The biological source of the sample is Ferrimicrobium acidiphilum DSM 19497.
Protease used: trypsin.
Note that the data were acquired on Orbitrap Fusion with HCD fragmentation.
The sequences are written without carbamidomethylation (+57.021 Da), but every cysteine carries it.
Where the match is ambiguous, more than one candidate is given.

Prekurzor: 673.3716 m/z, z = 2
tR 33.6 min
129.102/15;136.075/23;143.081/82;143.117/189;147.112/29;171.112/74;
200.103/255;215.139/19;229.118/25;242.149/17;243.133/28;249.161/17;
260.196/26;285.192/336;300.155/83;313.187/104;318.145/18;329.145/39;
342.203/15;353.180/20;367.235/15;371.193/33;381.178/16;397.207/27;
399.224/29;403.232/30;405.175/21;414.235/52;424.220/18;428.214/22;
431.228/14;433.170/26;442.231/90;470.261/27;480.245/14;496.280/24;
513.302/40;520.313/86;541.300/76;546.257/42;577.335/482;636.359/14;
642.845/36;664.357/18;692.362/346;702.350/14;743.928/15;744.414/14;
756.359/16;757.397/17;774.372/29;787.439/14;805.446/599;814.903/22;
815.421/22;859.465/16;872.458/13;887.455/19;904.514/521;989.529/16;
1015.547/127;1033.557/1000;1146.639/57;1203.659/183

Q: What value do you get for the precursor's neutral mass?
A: The neutral mass is 1344.729 Da, from (m/z − 1.00728) × 2.

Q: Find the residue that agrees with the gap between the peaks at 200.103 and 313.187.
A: Here the gap is 113.084, a match for leucine or isoleucine (L/I) with its residue mass of 113.084.

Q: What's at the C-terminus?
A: K, lysine.

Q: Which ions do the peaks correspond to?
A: 147.112 (y1), 260.196 (y2), 520.313 (y4), 577.335 (y5), 692.362 (y6), 805.446 (y7), 403.232 (y7^2+), 904.514 (y8), 1033.557 (y9), 1146.639 (y10), 1203.659 (y11), 143.081 (b2), 200.103 (b3), 313.187 (b4), 442.231 (b5), 541.300 (b6), 129.102 (y1-H2O), 787.439 (y7-H2O), 1015.547 (y9-H2O), 424.220 (b5-H2O), 285.192 (a4), 414.235 (a5), 513.302 (a6), 143.117 (internal-GI-CO), 171.112 (internal-GI), 215.139 (internal-IQ[Deamidated]-CO), 229.118 (internal-Q[Deamidated]V), 242.149 (internal-AGI), 243.133 (internal-IQ[Deamidated]), 300.155 (internal-GIQ[Deamidated]), 318.145 (internal-GPY), 342.203 (internal-IQ[Deamidated]V), 371.193 (internal-AGIQ[Deamidated]), 399.224 (internal-GIQ[Deamidated]V), 431.228 (internal-GPYL), 433.170 (internal-DGPY), 136.075 (imm. Y)

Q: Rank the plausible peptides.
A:
  AAGIQ[Deamidated]VIDGPYLK	very strong, 99%

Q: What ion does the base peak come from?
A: The peak at m/z 1033.557 comes from y9, that is, the last 9 residues (QVIDGPYLK), charge 1+.